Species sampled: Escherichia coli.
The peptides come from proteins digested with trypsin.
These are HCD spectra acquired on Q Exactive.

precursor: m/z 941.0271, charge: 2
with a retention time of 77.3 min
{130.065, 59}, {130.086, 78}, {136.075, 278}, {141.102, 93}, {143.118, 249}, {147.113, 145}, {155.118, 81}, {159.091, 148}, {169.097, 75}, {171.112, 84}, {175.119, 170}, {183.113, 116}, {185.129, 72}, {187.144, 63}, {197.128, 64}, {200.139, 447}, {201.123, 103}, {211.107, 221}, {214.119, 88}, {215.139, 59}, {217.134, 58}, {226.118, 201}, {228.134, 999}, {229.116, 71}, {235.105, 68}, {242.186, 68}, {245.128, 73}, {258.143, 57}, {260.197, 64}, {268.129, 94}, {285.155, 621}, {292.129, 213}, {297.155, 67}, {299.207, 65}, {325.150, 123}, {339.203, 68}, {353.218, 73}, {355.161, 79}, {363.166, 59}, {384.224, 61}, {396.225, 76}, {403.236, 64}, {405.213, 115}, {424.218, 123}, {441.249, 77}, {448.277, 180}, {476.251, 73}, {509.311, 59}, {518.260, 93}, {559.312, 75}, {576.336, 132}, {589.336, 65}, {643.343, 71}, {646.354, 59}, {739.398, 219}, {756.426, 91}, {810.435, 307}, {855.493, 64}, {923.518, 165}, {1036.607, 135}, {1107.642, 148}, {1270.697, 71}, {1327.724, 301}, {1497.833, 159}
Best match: NLGVGIGYALIAYQSTLK
How sure: confident
PTMs: none
Chemical formula: C87H141N21O25
Precursor error: -0.6 ppm
Explained intensity: 72%
Cleavages seen: 15 of 17
Source protein: Adenylosuccinate lyase (purB, P0AB89)
Residues: 345-362
Protein's organism: Escherichia coli
Order taken from the database: N1-L2, S15-T16
Ions assigned:
- b2, 228.13
- b3, 285.16
- a2, 200.14
- y7, 810.44
- y12, 1327.72
- Imm-Y, 136.08
- LG-CO internal, 143.12
- b2-NH3, 211.11
- y6, 739.40
- YQ internal, 292.13
- y4, 448.28
- y8, 923.52
- y14, 1497.83
- y10, 1107.64
- y1, 147.11
- y9, 1036.61
- y5, 576.34
- b5-NH3, 424.22
- IGYA internal, 405.21
- b3-NH3, 268.13
- GVG internal, 214.12
- LG internal, 171.11
- y1-NH3, 130.09
- b5, 441.25
- y5-NH3, 559.31
- IAYQ internal, 476.25
- AL internal, 185.13
- y11, 1270.70
- y2-H2O, 242.19
- y2, 260.20
- TL-H2O internal, 197.13
- TL-CO internal, 187.14
- b4, 384.22
- TL internal, 215.14
- AYQ internal, 363.17